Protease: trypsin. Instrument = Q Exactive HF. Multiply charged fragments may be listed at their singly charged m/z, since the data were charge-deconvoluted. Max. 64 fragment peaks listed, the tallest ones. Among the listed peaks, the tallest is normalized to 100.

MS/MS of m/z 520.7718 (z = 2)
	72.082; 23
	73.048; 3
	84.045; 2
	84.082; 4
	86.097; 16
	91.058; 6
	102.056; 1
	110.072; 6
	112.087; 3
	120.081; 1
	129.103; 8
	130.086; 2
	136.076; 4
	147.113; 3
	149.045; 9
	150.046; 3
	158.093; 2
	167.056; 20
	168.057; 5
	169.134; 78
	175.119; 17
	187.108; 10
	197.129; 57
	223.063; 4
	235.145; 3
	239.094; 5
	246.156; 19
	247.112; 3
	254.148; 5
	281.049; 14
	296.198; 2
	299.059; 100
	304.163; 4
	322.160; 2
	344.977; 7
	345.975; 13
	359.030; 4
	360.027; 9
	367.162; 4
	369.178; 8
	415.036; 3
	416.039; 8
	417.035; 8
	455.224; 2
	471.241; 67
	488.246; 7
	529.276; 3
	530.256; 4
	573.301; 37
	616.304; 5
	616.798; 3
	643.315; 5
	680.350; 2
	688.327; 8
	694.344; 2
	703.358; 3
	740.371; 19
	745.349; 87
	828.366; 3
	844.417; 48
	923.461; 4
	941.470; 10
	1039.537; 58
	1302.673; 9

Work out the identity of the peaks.
175.119 y(1) | 246.156 y(2) | 573.301 y(5) | 688.327 y(6) | 745.349 y(7) | 844.417 y(8) | 941.470 y(9) | 471.241 y(9)²⁺ | 197.129 b(2) | 296.198 b(3) | 158.093 y(1)-NH3 | 455.224 y(4)-NH3 | 923.461 y(9)-H2O | 169.134 a(2) | 254.148 PVG internal | 369.178 PVGD internal | 72.082 imm. V | 84.045 imm. E-H2O | 102.056 imm. E | 112.087 imm. R-NH3

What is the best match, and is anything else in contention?
#1 VPVGDTPEAR (prob. 99%)

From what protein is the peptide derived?
RNB domain-containing protein (SMACR_07544, A0A8S8ZWR5), residues 1293 to 1302.

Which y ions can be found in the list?
y1, y2, y5, y6, y7, y8 and y9.

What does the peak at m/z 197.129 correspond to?
The signal at m/z 197.129 corresponds to b(2), namely the first 2 residues (VP), charge 1+.